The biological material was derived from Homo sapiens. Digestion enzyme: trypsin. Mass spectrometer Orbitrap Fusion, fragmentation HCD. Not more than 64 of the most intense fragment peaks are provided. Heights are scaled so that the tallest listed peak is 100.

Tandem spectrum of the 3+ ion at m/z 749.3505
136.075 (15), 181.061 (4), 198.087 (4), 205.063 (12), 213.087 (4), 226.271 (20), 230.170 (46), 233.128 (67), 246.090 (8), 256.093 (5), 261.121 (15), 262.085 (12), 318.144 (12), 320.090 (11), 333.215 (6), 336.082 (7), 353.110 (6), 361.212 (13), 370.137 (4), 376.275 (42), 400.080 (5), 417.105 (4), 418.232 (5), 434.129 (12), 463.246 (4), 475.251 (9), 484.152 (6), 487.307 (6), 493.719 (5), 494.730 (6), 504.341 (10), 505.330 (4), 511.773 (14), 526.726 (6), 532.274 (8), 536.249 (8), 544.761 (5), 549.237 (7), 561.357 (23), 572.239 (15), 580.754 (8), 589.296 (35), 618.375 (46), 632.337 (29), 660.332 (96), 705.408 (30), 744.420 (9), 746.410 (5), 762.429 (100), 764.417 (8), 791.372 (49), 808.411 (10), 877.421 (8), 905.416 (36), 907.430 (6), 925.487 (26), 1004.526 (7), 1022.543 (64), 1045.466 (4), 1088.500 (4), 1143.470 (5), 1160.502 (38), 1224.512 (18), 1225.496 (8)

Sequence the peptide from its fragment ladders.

The precursor at m/z 749.3505, charge 3+, has a neutral mass of 2245.030 Da.

For the y series, read from the C-terminus and start from water plus a proton (19.018):
y1 376.275: +357.257 = K(+229.16)
y2 504.341: +128.066 = Q
y3 561.357: +57.016 = G
y4 618.375: +57.018 = G
y5 705.408: +87.033 = S
y6 762.429: +57.021 = G
y7 925.487: +163.058 = Y
y8 1022.543: +97.056 = P
Whole peptide (MH+) minus the last y ion: 1223.49 = an unread stretch

Stepping through the b ions from the N-terminus, beginning from a proton (1.007):
b1 361.212: +360.205 = M with the terminal +229.16
b2 418.232: +57.020 = G
b3 475.251: +57.019 = G
b4 532.274: +57.023 = G
b5 589.296: +57.022 = G
b6 660.332: +71.036 = A
b7 791.372: +131.040 = M
b8 905.416: +114.044 = N
b 1224.512: +319.096 = an unread stretch

What the steps support is (+229.16)-MGGGGAMN[gap 319.096]PYGSGGQK(+229.16); they leave the rest open.

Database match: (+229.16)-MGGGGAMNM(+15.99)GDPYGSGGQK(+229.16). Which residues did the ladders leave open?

- M(+15.99)GD: calculated 319.084, observed 319.096
The whole peptide comes to 2245.033 Da, against 2245.030 measured.

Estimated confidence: confident, 99%
What each peak is: y6 at 762.429, b6 at 660.332, PY-28 internal at 233.128, y8 at 1022.543, b7 at 791.372, y4 at 618.375, intact tag at 230.170, y1 at 376.275, b11-64 at 1160.502, b8 at 905.416, b5 at 589.296, y5 at 705.408, a6 at 632.337, y7 at 925.487, y3 at 561.357, b11 at 1224.512, PY internal at 261.121, imm(Y) at 136.075, y8^2 at 511.773, b1 at 361.212, PYG internal at 318.144, NM(+15.99) internal at 262.085, M(+15.99)G internal at 205.063, M(+15.99)GD internal at 320.090, y2 at 504.341, y6-18 at 744.420, b3 at 475.251, b4 at 532.274, a8 at 877.421, MN internal at 246.090, y8-18 at 1004.526, a1 at 333.215, y2-17 at 487.307, b2 at 418.232, y7^2 at 463.246, DP internal at 213.087